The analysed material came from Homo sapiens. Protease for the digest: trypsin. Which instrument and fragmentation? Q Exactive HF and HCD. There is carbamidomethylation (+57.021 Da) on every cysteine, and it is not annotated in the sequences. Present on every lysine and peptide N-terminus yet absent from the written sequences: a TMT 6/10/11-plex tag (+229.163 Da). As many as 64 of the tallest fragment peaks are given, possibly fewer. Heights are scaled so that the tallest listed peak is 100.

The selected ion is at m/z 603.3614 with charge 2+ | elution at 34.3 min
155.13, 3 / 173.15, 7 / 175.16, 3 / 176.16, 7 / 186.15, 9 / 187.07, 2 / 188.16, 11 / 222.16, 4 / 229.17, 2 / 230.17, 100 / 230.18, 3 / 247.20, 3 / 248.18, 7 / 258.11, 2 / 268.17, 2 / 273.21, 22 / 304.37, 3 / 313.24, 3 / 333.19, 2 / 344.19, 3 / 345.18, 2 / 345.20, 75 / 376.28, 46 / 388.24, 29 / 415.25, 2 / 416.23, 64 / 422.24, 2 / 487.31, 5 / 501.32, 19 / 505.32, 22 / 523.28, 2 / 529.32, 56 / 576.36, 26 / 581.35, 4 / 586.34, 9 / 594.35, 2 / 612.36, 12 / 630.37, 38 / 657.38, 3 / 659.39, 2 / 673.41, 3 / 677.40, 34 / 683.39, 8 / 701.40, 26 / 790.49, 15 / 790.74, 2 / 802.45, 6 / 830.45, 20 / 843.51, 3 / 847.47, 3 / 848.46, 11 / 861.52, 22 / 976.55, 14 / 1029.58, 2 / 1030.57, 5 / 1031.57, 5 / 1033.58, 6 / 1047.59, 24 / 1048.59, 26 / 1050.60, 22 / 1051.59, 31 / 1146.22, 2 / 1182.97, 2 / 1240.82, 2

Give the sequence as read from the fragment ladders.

Precursor neutral mass is 1204.708 Da (m/z 603.3614, charge state 2+).

y ladder as read from the C-terminus, with water plus a proton (19.018) as the base:
y1 376.28: +357.26 = K(+229.16)
y2 505.32: +129.04 = E
y3 576.36: +71.04 = A
y4 677.40: +101.04 = T
y5 790.49: +113.09 = L/I
y6 861.52: +71.03 = A
How far from the last y ion to MH+? 344.20 = D with the terminal +229.16

Stepping through the b ions from the N-terminus, beginning from a proton (1.007):
b1 345.20: +344.19 = D with the terminal +229.16
b2 416.23: +71.03 = A
b3 529.32: +113.09 = L/I
b4 630.37: +101.05 = T
b5 701.40: +71.03 = A
b6 830.45: +129.05 = E
Whole peptide (MH+, less water) minus the last b ion: 357.25 = K(+229.16)

Sequence matched: DALTAEK (theoretical mass 1204.707 Da). Telling L from I takes more than these masses.

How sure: 99%
Interpreted peaks: 230.17 is cleaved tag; 345.20 is b1; 416.23 is b2; 529.32 is b3; 376.28 is y1; 630.37 is b4; 677.40 is y4; 388.24 is a2; 701.40 is b5; 576.36 is y3; 861.52 is y6; 505.32 is y2; 830.45 is b6; 501.32 is a3; 790.49 is y5; 612.36 is b4-H2O; 683.39 is b5-H2O; 802.45 is a6; 487.31 is y2-H2O; 673.41 is a5; 843.51 is y6-H2O; 659.39 is y4-H2O; 594.35 is parent-H2O^2